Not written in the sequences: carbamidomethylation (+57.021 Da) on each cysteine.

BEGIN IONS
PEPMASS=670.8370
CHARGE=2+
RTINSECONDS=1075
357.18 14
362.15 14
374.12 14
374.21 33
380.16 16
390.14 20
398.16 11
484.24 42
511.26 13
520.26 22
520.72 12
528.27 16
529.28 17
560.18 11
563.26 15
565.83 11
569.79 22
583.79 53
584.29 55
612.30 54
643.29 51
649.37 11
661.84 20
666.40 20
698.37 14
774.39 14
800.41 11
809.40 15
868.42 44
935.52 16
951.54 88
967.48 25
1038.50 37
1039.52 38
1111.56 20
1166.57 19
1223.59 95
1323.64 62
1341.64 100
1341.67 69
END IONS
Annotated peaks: 374.21 = y4 | 698.37 = y7 +PQV | 951.54 = y9 +PR | 1111.56 = y10 +C | 390.14 = b4 | 643.29 = b6 +PR | 868.42 = b8 +PQ | 967.48 = b9 +V | 484.24 = b9++ | 1038.50 = b10 +A | 1166.57 = b11 +Q | 583.79 = b11++ | 1223.59 = b12 +G | 612.30 = b12++ | 357.18 = y4-NH3 | 511.26 = b10-NH3++ | 661.84 = p-H2O++ | 584.29 = b11++ M+1
Leading candidate: ASACPRPQVAQGV, 99%
Modifications: only the fixed ones | Elemental formula: C55H93N19O18S | Calculated monoisotopic mass: 1339.6667 Da | Bonds covered: 8 of 12 | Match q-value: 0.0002 | From protein: Stalk cross-band protein StpA (stpA, A0A0H3CCF8) | Location: 60-72 | Taxon: Caulobacter vibrioides | Peptide ends: one end was not made by the enzyme | Order taken from the database: A1-A3, P5-R6, P7-Q8

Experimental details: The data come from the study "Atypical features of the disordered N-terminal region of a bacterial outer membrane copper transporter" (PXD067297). The origin of the sample is Caulobacter vibrioides NA1000. Experimental condition: strain: NA1000; medium: PYE. Proteolysis was carried out with trypsin. Measurements were performed with timsTOF Pro as the instrument.